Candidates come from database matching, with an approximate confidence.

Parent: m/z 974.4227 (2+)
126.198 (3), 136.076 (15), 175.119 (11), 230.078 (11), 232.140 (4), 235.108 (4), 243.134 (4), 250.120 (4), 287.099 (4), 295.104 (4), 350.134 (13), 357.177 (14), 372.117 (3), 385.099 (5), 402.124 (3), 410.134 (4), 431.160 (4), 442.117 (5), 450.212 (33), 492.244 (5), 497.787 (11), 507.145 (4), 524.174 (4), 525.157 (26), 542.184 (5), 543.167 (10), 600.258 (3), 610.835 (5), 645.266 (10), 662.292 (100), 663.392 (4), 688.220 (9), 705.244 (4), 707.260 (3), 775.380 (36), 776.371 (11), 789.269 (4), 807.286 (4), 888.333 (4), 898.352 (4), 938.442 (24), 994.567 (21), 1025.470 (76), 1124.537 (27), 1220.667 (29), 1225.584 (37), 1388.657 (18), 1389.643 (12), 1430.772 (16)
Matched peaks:
y1 +R: 175.119
y2 +G: 232.140
y4 +MS: 450.212
y6 +PD: 662.292
y7 +L: 775.380
y8 +Y: 938.442
y9 +S: 1025.470
y10 +V: 1124.537
y11 +T: 1225.584
y12 +Y: 1388.657
b2 +DN: 230.078
b3 +G: 287.099
b4 +D: 402.124
y6-NH3: 645.266
b4-NH3: 385.099
b5-NH3: 442.117
b6-H2O: 542.184
b6-NH3: 543.167
b7-H2O: 705.244
b8-NH3: 807.286
int PDMS: 431.160
imm. Y: 136.076
Sequences that fit: {"DNGDGTYTVSYLPDMSGR": 0.99}
Mods: none; Chemical formula: C81H122N22O32S; Theoretical neutral mass: 1946.8316 Da; Precursor error: -0.4 ppm; Share of listed intensity explained: 66%; Bonds covered: 13 of 17; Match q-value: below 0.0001; Source protein: Filamin-C (FLNC, Q14315); Species: Homo sapiens; Neutral mass: 1946.831 Da

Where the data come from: Taxonomy: Homo sapiens. Conditions of this sample: strain: U2OS; material: cells. Protease used: trypsin. MS/MS acquired on Q Exactive.